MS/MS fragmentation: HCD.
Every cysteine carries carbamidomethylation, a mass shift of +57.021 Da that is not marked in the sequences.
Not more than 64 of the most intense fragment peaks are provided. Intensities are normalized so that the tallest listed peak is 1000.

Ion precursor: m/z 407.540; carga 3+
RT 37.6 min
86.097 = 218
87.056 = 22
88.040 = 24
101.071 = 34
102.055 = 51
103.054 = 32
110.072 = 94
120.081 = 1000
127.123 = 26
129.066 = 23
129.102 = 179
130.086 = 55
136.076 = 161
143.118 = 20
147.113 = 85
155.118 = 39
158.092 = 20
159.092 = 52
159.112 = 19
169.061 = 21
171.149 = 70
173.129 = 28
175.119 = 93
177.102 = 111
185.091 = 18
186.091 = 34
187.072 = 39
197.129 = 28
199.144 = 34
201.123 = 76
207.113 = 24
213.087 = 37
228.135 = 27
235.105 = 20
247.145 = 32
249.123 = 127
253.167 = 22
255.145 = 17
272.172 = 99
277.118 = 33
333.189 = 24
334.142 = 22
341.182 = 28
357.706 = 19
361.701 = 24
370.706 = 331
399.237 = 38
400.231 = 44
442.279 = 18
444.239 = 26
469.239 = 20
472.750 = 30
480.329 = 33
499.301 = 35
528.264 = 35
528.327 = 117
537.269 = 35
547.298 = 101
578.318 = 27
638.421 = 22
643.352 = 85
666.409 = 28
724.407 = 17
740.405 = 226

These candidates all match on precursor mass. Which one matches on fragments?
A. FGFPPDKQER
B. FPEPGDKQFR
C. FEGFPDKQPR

The peptide is FEGFPDKQPR (C).

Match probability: 99%
Fragment assignments: 88.040 imm(D) | 101.071 imm(Q) | 102.055 imm(E) | 120.081 imm(F) | 158.092 y1-NH3 | 169.061 int EG-H2O | 175.119 y1 | 185.091 int PD-CO | 187.072 int EG | 213.087 int PD | 249.123 a2 | 255.145 y2-NH3 | 272.172 y2 | 277.118 b2 | 334.142 b3 | 341.182 int PDK | 361.701 y6-H2O^2 | 370.706 y6^2 | 400.231 y3 | 444.239 y7^2 | 469.239 int PDKQ | 472.750 y8^2 | 528.264 y9-H2O^2 | 528.327 y4 | 537.269 y9^2 | 643.352 y5 | 740.405 y6